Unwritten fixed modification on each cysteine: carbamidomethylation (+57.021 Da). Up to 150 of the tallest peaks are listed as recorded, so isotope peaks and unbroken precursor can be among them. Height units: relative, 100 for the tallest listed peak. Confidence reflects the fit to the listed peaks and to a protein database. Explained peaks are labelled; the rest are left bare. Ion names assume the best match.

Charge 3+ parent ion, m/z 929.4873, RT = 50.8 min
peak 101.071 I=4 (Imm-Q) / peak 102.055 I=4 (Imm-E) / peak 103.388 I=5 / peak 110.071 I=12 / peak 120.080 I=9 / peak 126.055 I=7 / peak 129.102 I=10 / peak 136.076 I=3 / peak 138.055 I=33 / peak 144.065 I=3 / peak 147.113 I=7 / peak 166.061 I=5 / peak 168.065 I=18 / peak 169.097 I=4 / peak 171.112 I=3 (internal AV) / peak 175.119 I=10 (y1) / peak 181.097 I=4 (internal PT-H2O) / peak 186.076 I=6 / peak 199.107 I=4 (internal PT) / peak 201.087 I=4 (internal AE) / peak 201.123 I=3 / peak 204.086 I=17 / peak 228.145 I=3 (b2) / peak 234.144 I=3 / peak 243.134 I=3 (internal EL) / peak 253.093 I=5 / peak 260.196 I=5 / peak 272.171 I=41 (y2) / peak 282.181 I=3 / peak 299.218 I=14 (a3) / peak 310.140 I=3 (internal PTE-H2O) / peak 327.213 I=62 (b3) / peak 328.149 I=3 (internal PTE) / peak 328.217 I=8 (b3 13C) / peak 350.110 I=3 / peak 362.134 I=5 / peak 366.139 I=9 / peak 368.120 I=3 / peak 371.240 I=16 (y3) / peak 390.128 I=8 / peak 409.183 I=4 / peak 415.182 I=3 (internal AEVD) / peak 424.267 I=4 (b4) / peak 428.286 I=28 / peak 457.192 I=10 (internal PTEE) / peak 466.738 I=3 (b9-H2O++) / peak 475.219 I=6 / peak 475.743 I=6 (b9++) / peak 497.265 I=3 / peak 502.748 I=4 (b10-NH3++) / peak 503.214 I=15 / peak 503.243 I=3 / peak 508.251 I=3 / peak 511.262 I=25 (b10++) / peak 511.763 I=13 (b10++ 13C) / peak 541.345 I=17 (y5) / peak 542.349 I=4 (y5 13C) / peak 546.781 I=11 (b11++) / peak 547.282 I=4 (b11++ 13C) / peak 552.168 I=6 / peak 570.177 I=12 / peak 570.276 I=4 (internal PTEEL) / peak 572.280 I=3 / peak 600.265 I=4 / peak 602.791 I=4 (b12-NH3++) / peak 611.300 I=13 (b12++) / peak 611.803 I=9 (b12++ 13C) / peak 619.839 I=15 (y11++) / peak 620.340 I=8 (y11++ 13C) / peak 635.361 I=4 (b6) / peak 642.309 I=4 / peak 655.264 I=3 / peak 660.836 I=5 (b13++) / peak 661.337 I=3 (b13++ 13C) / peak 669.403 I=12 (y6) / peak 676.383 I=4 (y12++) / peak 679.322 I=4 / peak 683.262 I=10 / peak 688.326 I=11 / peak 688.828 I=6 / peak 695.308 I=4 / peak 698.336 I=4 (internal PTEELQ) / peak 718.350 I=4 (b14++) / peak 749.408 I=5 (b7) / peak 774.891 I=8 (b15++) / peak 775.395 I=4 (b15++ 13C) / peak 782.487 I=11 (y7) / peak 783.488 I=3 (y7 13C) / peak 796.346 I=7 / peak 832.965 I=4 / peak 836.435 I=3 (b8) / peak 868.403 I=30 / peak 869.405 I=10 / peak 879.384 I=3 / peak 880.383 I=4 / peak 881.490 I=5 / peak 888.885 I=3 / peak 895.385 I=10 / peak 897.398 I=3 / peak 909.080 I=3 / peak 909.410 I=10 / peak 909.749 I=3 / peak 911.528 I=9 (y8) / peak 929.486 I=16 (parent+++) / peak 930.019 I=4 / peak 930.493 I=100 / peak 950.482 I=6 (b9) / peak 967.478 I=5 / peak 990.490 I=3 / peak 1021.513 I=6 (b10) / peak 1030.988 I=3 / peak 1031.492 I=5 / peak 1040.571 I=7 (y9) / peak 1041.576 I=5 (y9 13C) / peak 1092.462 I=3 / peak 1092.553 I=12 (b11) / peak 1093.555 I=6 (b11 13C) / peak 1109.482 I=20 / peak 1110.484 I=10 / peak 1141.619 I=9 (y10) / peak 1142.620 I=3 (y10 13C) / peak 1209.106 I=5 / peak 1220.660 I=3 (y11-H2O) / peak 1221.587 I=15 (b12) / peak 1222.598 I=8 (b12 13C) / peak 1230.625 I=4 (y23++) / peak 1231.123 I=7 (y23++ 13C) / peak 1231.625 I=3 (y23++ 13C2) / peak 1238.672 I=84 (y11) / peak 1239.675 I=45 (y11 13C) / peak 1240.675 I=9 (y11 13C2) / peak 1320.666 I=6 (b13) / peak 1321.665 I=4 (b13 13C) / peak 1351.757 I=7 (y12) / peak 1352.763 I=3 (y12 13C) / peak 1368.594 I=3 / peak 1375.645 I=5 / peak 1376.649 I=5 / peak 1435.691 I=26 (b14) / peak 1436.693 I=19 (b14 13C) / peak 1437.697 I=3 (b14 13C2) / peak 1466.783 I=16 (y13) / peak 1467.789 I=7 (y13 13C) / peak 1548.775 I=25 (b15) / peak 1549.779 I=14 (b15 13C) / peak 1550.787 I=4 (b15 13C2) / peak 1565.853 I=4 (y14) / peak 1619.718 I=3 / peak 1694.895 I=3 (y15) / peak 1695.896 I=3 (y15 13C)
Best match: RAVPPNNSNAAEVDLPTEELQGLVPR (very high)
Modifications: none; Elemental formula: C119H196N36O41; Calculated monoisotopic mass: 2785.4359 Da; Error: +1.5 ppm; Explained intensity: 58%; Bond coverage: 22 of 25; Source protein: Coagulation factor XIII A chain (F13a1, Q8BH61); Organism: Mus musculus; Measured neutral mass: 2785.440 Da; Order not shown by the fragments: R1-A2, P5-N6, G22-L23

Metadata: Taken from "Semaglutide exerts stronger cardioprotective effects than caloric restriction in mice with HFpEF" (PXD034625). Species of origin: Mus musculus. The sample: material: blood plasma. Proteins were cut into peptides with trypsin. Ion dissociation was performed by HCD.